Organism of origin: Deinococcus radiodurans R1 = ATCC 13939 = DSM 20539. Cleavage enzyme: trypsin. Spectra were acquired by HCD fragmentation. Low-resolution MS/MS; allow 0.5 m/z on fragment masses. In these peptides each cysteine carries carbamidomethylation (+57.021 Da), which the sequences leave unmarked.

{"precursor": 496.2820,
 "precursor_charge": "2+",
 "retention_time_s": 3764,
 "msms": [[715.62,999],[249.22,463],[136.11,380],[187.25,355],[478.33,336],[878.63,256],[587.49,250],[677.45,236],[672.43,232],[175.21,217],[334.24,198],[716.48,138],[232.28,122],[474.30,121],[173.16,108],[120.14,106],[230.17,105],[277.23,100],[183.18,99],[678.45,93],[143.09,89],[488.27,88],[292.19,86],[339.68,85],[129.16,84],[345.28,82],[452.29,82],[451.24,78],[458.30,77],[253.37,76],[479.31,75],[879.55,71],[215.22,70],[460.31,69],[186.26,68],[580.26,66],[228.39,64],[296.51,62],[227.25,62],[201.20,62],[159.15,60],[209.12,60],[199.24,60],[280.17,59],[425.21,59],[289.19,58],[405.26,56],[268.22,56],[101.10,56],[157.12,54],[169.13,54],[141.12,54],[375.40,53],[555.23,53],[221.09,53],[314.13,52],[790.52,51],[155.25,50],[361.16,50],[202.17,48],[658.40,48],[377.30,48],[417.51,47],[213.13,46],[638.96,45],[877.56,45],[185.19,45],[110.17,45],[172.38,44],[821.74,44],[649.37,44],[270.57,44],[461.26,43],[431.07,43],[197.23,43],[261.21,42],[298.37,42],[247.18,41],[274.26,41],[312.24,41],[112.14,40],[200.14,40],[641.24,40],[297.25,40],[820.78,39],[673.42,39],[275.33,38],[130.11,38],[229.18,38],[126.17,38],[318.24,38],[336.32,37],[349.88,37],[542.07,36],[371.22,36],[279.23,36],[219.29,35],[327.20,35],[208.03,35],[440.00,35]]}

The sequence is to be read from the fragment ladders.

In neutral form, the 2+ precursor at m/z 496.2820 has a mass of 990.549 Da.

Stepping through the y ions from the C-terminus, beginning from water plus a proton (19.018):
y1 175.21: +156.19 = R
y2 232.28: +57.07 = G
y4 474.30: +242.02 = tentatively E + L/I, or K/Q + N, order unknown
y5 587.49: +113.19 = L/I
y6 658.40: +70.91 = A
y7 715.62: +57.22 = G
y8 878.63: +163.01 = Y
What is left from the last y ion to MH+: 112.93 = L/I

Start at 1.007 (a proton) and follow the b series from the N-terminus:
b2 277.23: +276.22 = tentatively E + F, or E + M(+15.99), or L/I + Y, order unknown
b3 334.24: +57.01 = G
b4 405.26: +71.02 = A

Together the steps give LYGAL[242.02]GR, with each open stretch written as its mass. Leu and Ile weigh the same, so both are written L.

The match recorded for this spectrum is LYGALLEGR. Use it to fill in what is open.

242.02 = LE (calculated 242.127)
Whole peptide: calculated 990.550 Da, measured 990.549.

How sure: confident
What each peak is: 136.11 (imm(Y)), 175.21 (y1), 215.22 (y2-NH3), 232.28 (y2), 249.22 (a2), 277.23 (b2), 334.24 (b3), 405.26 (b4), 474.30 (y4), 587.49 (y5), 658.40 (y6), 715.62 (y7), 716.48 (y7+i), 878.63 (y8), 879.55 (y8+i)